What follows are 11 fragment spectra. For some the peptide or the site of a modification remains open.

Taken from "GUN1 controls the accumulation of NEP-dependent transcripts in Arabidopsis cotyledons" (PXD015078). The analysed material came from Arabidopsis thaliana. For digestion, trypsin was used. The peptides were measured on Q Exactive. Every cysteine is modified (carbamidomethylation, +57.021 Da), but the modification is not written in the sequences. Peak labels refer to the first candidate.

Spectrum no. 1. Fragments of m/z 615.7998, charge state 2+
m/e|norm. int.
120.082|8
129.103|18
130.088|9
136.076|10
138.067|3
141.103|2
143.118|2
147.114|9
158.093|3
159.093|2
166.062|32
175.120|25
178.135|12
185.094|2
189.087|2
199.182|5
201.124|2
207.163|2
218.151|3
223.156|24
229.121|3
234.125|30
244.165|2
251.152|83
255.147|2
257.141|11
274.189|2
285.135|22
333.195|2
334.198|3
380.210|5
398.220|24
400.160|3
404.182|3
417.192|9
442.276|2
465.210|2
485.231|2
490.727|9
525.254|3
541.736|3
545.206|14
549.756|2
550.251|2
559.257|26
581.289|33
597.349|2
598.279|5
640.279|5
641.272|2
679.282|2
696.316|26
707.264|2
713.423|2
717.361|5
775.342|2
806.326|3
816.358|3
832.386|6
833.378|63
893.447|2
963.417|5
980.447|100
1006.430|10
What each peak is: 120.082 -> imm F, 158.093 -> y1-NH3, 175.120 -> y1, 223.156 -> a2, 251.152 -> b2, 257.141 -> HF-CO internal, 274.189 -> y2, 285.135 -> HF internal, 380.210 -> b3-H2O, 398.220 -> b3, 417.192 -> y6(2+), 490.727 -> y7(2+), 550.251 -> y8-H2O(2+), 559.257 -> y8(2+), 581.289 -> y4, 696.316 -> y5, 816.358 -> y6-NH3, 833.378 -> y6, 963.417 -> y7-NH3, 980.447 -> y7
Hits:
#1 LHFHDCFVR (99%)
Error: +7.0 ppm; Intensity explained: 67%; Backbone bonds with an ion: 7 of 8

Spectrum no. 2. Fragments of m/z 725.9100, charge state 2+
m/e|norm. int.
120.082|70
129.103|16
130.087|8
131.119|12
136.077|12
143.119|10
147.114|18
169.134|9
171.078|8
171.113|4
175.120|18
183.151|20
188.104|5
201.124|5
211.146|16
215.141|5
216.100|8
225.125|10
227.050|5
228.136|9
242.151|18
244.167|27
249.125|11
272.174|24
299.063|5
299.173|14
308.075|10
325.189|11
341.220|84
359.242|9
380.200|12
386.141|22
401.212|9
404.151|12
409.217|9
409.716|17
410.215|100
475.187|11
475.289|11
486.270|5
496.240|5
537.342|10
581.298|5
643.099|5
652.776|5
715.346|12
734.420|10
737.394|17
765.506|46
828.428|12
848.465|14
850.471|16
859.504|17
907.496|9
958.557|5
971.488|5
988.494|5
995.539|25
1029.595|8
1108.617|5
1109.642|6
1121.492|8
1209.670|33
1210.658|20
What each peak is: 120.082 -> imm F, 175.120 -> y1, 225.125 -> b2-NH3, 242.151 -> b2, 325.189 -> b3-H2O, 359.242 -> y3, 734.420 -> y6, 848.465 -> y7, 995.539 -> y8, 1108.617 -> y9, 1209.670 -> y10
Hits:
#1 LQTLFNFIDIAR (99%)
Error: +5.1 ppm; Intensity explained: 23%; Backbone bonds with an ion: 7 of 11

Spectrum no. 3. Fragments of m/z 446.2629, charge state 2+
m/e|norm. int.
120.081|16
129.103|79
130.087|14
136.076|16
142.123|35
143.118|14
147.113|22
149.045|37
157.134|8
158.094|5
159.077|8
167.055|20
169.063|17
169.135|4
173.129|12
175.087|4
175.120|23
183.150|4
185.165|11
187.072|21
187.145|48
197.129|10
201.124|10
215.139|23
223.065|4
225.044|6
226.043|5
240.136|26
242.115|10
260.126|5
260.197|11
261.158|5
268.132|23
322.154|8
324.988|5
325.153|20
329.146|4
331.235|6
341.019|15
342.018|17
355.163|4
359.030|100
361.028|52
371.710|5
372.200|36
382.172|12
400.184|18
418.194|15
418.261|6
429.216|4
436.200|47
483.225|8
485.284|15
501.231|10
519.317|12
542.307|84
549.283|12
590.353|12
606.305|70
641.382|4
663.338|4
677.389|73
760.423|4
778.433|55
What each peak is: 129.103 -> y1-H2O, 130.087 -> y1-NH3, 147.113 -> y1, 187.145 -> a2, 197.129 -> b2-H2O, 201.124 -> y4-NH3(2+), 215.139 -> b2, 242.115 -> TSA-H2O internal, 260.126 -> TSA internal, 260.197 -> y2, 331.235 -> y3, 418.261 -> y4, 519.317 -> y5, 590.353 -> y6, 677.389 -> y7, 760.423 -> y8-H2O, 778.433 -> y8
Hits:
#1 ITSATSAIK (99%)
Error: +4.4 ppm; Intensity explained: 31%; Backbone bonds with an ion: 8 of 8

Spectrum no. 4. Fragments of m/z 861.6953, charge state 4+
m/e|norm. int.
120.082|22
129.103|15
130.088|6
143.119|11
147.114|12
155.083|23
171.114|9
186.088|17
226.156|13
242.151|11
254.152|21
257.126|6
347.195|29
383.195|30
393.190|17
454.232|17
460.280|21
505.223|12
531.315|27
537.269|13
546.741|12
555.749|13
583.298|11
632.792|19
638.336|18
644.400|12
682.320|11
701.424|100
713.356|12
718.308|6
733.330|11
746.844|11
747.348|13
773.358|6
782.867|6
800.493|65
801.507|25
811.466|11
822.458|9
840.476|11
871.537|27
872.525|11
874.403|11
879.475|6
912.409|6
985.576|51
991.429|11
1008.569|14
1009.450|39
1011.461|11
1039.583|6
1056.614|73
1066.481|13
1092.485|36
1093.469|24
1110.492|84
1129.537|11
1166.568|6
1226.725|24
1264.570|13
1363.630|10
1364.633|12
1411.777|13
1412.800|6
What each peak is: 120.082 -> imm F, 129.103 -> y1-H2O, 130.088 -> y1-NH3, 147.114 -> y1, 155.083 -> PG internal, 171.114 -> a2, 186.088 -> GQ internal, 242.151 -> GIA internal, 254.152 -> PGV internal, 257.126 -> ANA internal, 347.195 -> y3, 383.195 -> PGVE internal, 393.190 -> b4, 454.232 -> PGVEA internal, 460.280 -> y4, 505.223 -> b9(2+), 531.315 -> y5, 546.741 -> b10-H2O(2+), 555.749 -> b10(2+), 632.792 -> b12(2+), 644.400 -> y6, 682.320 -> b13(2+), 701.424 -> y7, 718.308 -> PENFET internal, 733.330 -> b7, 746.844 -> b14(2+), 747.348 -> b14(2+) M+1, 773.358 -> b15-H2O(2+), 800.493 -> y8, 811.466 -> y17(2+), 871.537 -> y9, 874.403 -> b17-H2O(2+), 985.576 -> y10, 991.429 -> b9-H2O, 1009.450 -> b9, 1039.583 -> y11-NH3, 1056.614 -> y11, 1092.485 -> b10-H2O, 1093.469 -> b10-NH3, 1110.492 -> b10, 1129.537 -> b23-NH3(2+), 1226.725 -> y13, 1264.570 -> b12, 1363.630 -> b13, 1364.633 -> b13 M+1
Hits:
#1 TPGHPENFETPGVEATTGPLGQGIANAVGLALAEK (99%)
Error: +4.4 ppm; Intensity explained: 83%; Backbone bonds with an ion: 19 of 34

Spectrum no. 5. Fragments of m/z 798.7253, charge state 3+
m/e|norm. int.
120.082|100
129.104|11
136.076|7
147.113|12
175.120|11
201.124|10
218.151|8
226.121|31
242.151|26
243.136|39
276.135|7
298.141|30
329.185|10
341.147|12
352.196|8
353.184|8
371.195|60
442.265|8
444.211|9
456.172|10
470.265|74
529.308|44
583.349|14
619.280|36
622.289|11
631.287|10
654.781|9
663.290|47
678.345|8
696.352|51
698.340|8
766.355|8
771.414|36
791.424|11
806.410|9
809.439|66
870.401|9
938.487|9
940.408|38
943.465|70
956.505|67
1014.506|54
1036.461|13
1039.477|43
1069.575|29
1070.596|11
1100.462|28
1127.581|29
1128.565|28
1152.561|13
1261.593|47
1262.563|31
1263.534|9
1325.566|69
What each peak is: 120.082 -> imm F, 129.104 -> y1-H2O, 147.113 -> y1, 201.124 -> y2-NH3, 218.151 -> y2, 329.185 -> y3-H2O, 341.147 -> PQD internal, 352.196 -> b3, 456.172 -> PQDD internal, 622.289 -> y5, 631.287 -> y11-CH4SO(2+), 654.781 -> y11-NH3(2+), 663.290 -> y11(2+), 678.345 -> b7-H2O, 696.352 -> b7, 791.424 -> b8-H2O, 806.410 -> y7-CH4SO, 809.439 -> b8, 870.401 -> y7, 938.487 -> b9-H2O, 956.505 -> b9, 1036.461 -> y9-CH4SO, 1100.462 -> y9, 1325.566 -> y11
Hits:
#1 LHTGVGMIFLPQDDTFM(ox)QEAK (99%)
Error: +6.1 ppm; Intensity explained: 41%; Backbone bonds with an ion: 10 of 20

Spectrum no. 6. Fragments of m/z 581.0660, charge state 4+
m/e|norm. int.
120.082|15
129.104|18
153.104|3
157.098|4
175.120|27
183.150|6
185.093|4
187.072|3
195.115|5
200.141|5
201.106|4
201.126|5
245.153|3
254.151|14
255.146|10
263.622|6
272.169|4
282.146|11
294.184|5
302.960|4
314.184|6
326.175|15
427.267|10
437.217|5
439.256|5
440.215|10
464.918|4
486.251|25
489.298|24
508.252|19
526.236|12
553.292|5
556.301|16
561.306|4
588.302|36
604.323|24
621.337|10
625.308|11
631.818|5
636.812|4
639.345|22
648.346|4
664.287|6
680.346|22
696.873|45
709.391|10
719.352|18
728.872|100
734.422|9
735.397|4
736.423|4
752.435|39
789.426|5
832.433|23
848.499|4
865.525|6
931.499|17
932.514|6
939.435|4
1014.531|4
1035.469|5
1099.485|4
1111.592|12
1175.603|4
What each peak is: 157.098 -> PS-CO internal, 175.120 -> y1, 185.093 -> PS internal, 195.115 -> PP internal, 200.141 -> b2, 245.153 -> y3(2+), 254.151 -> b5-NH3(2+), 282.146 -> PPS internal, 314.184 -> b3, 326.175 -> PLD internal, 439.256 -> PLDL internal, 440.215 -> NPLD internal, 486.251 -> y12(3+), 489.298 -> y3, 526.236 -> PPSPM(ox) internal, 556.301 -> y9-CH4SO(2+), 588.302 -> y9(2+), 604.323 -> y4, 621.337 -> b6-H2O, 625.308 -> PPSPM(ox)V internal, 631.818 -> y10(2+), 639.345 -> b6, 648.346 -> y11-CH4SO(2+), 680.346 -> y11(2+), 696.873 -> y12-CH4SO(2+), 719.352 -> y5, 728.872 -> y12(2+), 734.422 -> b7-H2O, 752.435 -> b7, 832.433 -> y6, 848.499 -> b8-NH3, 865.525 -> b8, 931.499 -> y7, 1111.592 -> y9-CH4SO, 1175.603 -> y9
Hits:
#1 AKNPLDLLPPSPM(ox)VLDDWKR (99%)
Error: +4.3 ppm; Intensity explained: 76%; Backbone bonds with an ion: 14 of 19

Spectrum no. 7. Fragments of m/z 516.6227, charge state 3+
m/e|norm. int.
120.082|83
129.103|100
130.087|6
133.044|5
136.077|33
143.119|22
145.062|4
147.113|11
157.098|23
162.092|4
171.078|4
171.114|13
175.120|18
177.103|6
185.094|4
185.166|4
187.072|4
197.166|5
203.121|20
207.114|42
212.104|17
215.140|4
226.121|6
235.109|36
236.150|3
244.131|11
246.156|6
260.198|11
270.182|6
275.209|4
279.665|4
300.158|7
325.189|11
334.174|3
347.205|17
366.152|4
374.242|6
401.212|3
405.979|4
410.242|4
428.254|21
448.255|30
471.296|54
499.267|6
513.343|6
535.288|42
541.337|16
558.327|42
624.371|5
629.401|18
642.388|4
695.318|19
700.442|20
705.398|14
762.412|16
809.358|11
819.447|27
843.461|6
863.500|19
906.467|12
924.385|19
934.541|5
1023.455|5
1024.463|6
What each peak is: 120.082 -> imm F, 129.103 -> y1-H2O, 130.087 -> y1-NH3, 147.113 -> y1, 157.098 -> y3-H2O(2+), 279.665 -> b5(2+), 325.189 -> VQP internal, 558.327 -> b5, 705.398 -> y6, 762.412 -> y7, 843.461 -> b8
Hits:
#1 QSKLTVEGFVQPSK (85%)
Error: +6.9 ppm; Intensity explained: 32%; Backbone bonds with an ion: 4 of 13

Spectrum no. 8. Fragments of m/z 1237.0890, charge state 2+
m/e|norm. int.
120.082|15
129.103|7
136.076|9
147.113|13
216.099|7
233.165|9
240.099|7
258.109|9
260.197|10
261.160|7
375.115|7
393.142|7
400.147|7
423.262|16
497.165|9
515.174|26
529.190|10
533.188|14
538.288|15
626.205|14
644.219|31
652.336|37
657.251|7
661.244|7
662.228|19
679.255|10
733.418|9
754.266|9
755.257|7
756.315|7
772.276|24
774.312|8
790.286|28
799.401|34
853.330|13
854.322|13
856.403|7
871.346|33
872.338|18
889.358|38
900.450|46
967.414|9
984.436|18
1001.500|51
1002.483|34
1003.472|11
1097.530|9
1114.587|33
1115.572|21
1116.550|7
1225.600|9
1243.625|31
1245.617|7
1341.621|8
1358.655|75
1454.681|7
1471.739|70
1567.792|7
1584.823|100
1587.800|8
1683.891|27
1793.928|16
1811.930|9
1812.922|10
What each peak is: 120.082 -> imm F, 129.103 -> y1-H2O, 136.076 -> imm Y, 147.113 -> y1, 240.099 -> EQ-H2O internal, 258.109 -> EQ internal, 260.197 -> y2, 375.115 -> b4, 393.142 -> NDY internal, 423.262 -> y3, 515.174 -> b6-H2O, 533.188 -> b6, 538.288 -> y4, 644.219 -> b7-H2O, 652.336 -> y5, 662.228 -> b7, 772.276 -> b8-H2O, 790.286 -> b8, 799.401 -> y6, 871.346 -> b9-H2O, 872.338 -> b9-NH3, 889.358 -> b9, 900.450 -> y7, 984.436 -> b10-H2O, 1001.500 -> y8, 1114.587 -> y9, 1243.625 -> y10, 1341.621 -> y11-NH3, 1358.655 -> y11, 1454.681 -> b14-H2O, 1471.739 -> y12, 1567.792 -> y13-NH3, 1584.823 -> y13, 1683.891 -> y14, 1793.928 -> y15-H2O, 1811.930 -> y15, 1812.922 -> y15 M+1
Hits:
#1 DSGDGTEQVLLDELTTFNDYIK (99%)
Error: +3.7 ppm; Intensity explained: 77%; Backbone bonds with an ion: 17 of 21

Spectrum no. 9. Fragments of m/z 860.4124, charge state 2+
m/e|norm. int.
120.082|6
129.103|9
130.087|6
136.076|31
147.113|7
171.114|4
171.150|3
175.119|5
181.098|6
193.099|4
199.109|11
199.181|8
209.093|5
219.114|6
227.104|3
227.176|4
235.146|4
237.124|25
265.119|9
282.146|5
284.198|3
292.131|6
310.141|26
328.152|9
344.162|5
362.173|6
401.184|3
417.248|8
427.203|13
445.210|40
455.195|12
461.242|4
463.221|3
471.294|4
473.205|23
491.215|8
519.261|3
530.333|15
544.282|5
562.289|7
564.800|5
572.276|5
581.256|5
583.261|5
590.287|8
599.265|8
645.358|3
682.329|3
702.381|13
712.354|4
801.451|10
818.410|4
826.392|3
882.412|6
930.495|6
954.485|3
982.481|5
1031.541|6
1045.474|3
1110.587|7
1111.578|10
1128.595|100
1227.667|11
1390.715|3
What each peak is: 129.103 -> y1-H2O, 130.087 -> y1-NH3, 136.076 -> imm Y, 147.113 -> y1, 199.181 -> a2, 227.176 -> b2, 284.198 -> b3, 519.261 -> y5-CH4SO, 544.282 -> b5-NH3, 583.261 -> y5, 682.329 -> y6, 818.410 -> y8-CH4SO, 882.412 -> y8, 1045.474 -> y9
Hits:
#1 LLGYNNYAEVSM(ox)AMK (60%)
#2 LLGYNNYAEVSMAM(ox)K (30%)
The doubt is over which residue is modified.

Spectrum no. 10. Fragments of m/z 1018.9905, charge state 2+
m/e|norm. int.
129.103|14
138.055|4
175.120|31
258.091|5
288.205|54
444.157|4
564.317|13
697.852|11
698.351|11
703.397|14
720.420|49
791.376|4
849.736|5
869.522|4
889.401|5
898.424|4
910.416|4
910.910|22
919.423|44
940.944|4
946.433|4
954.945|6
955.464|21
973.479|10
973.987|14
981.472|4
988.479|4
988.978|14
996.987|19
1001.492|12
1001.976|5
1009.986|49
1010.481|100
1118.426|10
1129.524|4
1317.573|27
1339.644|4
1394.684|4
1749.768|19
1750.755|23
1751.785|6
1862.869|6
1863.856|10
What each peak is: 175.120 -> y1, 258.091 -> PC internal, 288.205 -> y2, 444.157 -> PCGE internal, 564.317 -> y4, 697.852 -> y11(2+), 698.351 -> y11(2+) M+1, 703.397 -> y5-NH3, 720.420 -> y5, 910.416 -> y15-H2O(2+), 910.910 -> y15-NH3(2+), 919.423 -> y15(2+), 946.433 -> y16-NH3(2+), 954.945 -> y16(2+), 1009.986 -> p-H2O(2+), 1010.481 -> p-NH3(2+), 1317.573 -> b12, 1394.684 -> y11, 1749.768 -> b15, 1862.869 -> b16
Hits:
#1 KAPCGEGTNTWDRFELR (90%)
Error: +6.4 ppm; Intensity explained: 70%; Backbone bonds with an ion: 7 of 16

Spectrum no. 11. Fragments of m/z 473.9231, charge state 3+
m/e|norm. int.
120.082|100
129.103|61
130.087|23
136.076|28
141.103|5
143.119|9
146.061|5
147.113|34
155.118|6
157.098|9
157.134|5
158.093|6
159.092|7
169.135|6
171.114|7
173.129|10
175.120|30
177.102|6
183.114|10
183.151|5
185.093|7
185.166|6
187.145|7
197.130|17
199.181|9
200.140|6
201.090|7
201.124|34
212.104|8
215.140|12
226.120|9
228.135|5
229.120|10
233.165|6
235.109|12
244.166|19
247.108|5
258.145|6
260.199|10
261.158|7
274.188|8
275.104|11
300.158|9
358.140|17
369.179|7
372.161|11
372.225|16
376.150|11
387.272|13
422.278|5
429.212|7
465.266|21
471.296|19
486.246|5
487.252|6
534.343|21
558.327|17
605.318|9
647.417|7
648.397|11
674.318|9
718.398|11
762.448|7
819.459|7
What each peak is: 120.082 -> imm F, 129.103 -> y1-H2O, 130.087 -> y1-NH3, 143.119 -> a2, 147.113 -> y1, 171.114 -> b2, 260.199 -> y2, 300.158 -> b3, 471.296 -> y4, 558.327 -> y5
Hits:
#1 IGEITSGGFSPNLK (90%)
Error: +4.9 ppm; Intensity explained: 34%; Backbone bonds with an ion: 6 of 13